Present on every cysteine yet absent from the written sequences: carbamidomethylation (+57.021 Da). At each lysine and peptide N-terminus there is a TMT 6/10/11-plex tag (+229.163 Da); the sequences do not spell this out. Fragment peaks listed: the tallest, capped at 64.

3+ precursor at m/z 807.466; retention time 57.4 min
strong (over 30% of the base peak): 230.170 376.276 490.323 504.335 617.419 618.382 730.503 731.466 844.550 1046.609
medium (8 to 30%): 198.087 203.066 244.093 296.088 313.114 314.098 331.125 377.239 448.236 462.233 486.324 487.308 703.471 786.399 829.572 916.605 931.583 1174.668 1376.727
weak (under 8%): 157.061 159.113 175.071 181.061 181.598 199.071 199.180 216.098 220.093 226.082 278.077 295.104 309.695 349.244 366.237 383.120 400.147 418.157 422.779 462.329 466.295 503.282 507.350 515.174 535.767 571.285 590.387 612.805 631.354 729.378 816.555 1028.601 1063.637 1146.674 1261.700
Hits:
1. FIQLLSDQSDQSVLIQK: 0.99
Modifications: only the fixed ones | Intensity explained: 84% | Bond coverage: 16 of 16 | Neutral mass: 2419.376 Da
Annotated peaks: int(SD-CO) 175.071; int(QS-H2O) 198.087; int(SD) 203.066; int(QS) 216.098; intact tag 230.170; int(DQ) 244.093; int(SDQ-H2O) 313.114; int(SDQ) 331.125; a1 349.244; y1 376.276; b1 377.239; int(SDQS) 418.157; a2 462.329; y2-H2O 486.324; y2-NH3 487.308; b2 490.323; y2 504.335; a3 590.387; y3 617.419; b3 618.382; a4 703.471; y4 730.503; b4 731.466; a5 816.555; y5 829.572; b5 844.550; y6 916.605; b6 931.583; b7-H2O 1028.601; b7 1046.609; a8 1146.674; b8 1174.668; b9 1261.700; b10 1376.727

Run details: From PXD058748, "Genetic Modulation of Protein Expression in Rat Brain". Derived from Rattus norvegicus. Sample details: material: whole brain. Digestion was done with trypsin. Fragmentation: HCD; instrument: Orbitrap Fusion.